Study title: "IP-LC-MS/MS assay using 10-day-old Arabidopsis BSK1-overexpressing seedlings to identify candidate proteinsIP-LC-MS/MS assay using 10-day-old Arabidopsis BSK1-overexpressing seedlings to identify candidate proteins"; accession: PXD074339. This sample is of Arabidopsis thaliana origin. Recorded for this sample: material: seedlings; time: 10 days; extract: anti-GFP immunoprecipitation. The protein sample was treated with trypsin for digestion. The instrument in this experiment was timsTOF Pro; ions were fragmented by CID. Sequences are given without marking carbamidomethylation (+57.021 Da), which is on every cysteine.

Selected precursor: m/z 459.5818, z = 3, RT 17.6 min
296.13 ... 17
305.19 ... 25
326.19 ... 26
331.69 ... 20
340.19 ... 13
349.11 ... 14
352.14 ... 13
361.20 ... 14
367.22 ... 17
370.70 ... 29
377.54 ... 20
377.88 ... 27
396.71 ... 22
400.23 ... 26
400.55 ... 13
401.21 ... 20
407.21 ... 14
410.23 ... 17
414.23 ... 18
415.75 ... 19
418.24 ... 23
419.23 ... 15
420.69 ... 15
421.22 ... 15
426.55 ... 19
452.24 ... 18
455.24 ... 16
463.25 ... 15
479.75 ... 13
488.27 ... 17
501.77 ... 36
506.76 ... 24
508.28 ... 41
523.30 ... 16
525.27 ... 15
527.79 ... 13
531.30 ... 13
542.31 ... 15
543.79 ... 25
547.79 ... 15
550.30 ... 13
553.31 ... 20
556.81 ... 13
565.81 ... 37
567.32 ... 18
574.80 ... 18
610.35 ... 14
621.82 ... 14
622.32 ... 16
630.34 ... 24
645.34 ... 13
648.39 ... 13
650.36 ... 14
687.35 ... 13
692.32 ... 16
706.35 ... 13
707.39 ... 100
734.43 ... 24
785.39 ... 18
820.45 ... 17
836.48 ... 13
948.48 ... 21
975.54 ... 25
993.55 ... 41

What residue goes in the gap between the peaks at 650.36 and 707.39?
The step is 57.03; glycine (G) has residue mass 57.02 and matches it.

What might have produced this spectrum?
1) VFHGTKGPTFGTK (confidence 99%)

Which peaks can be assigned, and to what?
707.39 (y7+) | 993.55 (y10+) | 565.81 (y11++) | 305.19 (y3+) | 975.54 (y10-H2O+) | 630.34 (y12-H2O++) | 418.24 (y8++) | 553.31 (y5+) | 452.24 (y4+) | 488.27 (y10-H2O++) | 463.25 (b9++) | 650.36 (y6+) | 527.79 (b10-H2O++) | 556.81 (y11-H2O++)